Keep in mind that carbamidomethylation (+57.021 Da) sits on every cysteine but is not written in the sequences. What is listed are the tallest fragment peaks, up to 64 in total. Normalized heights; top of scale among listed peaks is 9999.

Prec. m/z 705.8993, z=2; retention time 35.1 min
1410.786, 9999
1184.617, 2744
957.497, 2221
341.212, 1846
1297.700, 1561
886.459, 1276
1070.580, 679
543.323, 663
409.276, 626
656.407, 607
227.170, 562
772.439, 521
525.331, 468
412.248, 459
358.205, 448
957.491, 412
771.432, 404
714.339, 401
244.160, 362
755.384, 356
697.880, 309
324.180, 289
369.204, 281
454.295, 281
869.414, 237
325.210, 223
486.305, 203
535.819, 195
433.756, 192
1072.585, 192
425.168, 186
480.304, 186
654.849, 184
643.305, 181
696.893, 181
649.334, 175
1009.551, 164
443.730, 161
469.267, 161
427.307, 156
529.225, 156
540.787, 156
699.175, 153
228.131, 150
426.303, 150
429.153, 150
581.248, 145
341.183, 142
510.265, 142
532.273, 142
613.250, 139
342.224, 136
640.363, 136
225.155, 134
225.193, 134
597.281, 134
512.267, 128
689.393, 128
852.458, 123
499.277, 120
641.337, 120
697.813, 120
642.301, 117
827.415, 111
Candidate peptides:
1. LLNLADDIGKNPK (0.99)
Mods: none
Precursor mass error: -2.7 ppm
Bond coverage: 11 of 12
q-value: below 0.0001
Precursor neutral mass: 1409.784 Da
Residues the ladder does not order: P12-K13
Ion assignments: b2+ = 227.17, int(LN) = 228.13, y2+ = 244.16, y3-NH3+ = 341.18, b3+ = 341.21, y3+ = 358.21, a4+ = 426.30, y8++ = 443.73, b4+ = 454.30, y4-NH3+ = 469.27, y4+ = 486.31, b5+ = 525.33, y5+ = 543.32, b6+ = 640.36, y6+ = 656.41, precursor-H2O++ = 696.89, b7+ = 755.38, y7+ = 771.43, y8-NH3+ = 869.41, y8+ = 886.46, y9+ = 957.50, y10+ = 1070.58, y11+ = 1184.62, y12+ = 1297.70, precursor+ = 1410.79

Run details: Digestion protease: trypsin.